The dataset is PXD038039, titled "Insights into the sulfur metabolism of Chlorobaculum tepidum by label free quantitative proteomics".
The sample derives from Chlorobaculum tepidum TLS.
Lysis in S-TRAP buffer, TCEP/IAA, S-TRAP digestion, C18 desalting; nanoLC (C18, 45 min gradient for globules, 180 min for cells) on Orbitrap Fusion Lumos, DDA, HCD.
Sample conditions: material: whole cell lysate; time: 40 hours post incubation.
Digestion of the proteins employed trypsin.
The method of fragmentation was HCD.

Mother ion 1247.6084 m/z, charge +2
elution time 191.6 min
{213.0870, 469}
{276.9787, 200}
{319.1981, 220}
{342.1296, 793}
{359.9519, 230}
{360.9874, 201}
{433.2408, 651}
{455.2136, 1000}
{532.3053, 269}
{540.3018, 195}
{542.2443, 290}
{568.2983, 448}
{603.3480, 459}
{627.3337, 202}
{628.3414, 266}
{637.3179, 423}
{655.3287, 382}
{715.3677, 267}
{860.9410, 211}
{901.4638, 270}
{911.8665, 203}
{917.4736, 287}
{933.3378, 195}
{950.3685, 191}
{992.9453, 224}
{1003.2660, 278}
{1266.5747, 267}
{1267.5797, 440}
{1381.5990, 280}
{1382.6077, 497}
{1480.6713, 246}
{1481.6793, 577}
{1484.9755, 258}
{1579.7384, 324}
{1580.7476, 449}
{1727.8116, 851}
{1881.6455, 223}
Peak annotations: y3 (319.1981), y4 (433.2408), y5 (532.3053), y6 (603.3480), y9 (917.4736), y12 (1266.5747), y13 (1381.5990), y14 (1480.6713), y15 (1579.7384), b5 (542.2443), b6 (655.3287), y7-NH3 (715.3677), b6-H2O (637.3179), a6 (627.3337), internal-PDE (342.1296), internal-PDEL (455.2136), internal-PDELL (568.2983), y15 isotope (1580.7476)
Top hit: LSPDELLFVVDSMMGQEAVNTAK (firm, 99%)
Monoisotopic mass: 2493.2131 Da; Intensity explained: 55%; Observed mass: 2493.202 Da